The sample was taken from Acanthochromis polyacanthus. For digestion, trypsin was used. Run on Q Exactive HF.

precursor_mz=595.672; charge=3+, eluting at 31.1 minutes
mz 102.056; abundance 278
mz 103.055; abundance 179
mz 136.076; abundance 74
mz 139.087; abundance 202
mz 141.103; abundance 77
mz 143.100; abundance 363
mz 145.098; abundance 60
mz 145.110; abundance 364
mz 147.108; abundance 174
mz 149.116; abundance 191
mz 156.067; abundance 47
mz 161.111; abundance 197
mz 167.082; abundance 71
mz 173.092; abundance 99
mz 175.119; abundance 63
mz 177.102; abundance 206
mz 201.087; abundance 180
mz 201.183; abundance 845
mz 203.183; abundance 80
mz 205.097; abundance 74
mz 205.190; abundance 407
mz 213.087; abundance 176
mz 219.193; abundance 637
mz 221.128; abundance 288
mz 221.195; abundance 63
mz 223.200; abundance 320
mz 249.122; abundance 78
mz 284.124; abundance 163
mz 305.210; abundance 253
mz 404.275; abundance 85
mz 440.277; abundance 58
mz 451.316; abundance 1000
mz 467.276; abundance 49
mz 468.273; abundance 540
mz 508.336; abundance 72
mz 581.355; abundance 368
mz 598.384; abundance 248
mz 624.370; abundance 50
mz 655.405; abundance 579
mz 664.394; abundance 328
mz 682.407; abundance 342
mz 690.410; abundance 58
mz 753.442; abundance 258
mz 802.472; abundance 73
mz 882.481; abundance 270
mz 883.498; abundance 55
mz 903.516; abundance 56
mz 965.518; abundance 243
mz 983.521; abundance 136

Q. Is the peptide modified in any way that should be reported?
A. Yes, an iTRAQ 8-plex tag on the N-terminus and an iTRAQ 8-plex tag on K10.

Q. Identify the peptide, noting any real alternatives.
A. (itraq8)-YLTAETFGFK(itraq8)
Reliability: 0.99

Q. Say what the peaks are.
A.
y1 451.316
y2 598.384
y3 655.405
y4 802.472
y5 903.516
b1 468.273
b2 581.355
b3 682.407
b4 753.442
b5 882.481
b6 983.521
b3-H2O 664.394
b6-H2O 965.518
a1 440.277
int(TA-CO) 145.098
int(TA) 173.092
int(FG-CO) 177.102
int(AE) 201.087
int(FG) 205.097
int(TF-CO) 221.128
int(TF) 249.122
imm. E 102.056
imm. Y 136.076
whole tag 305.210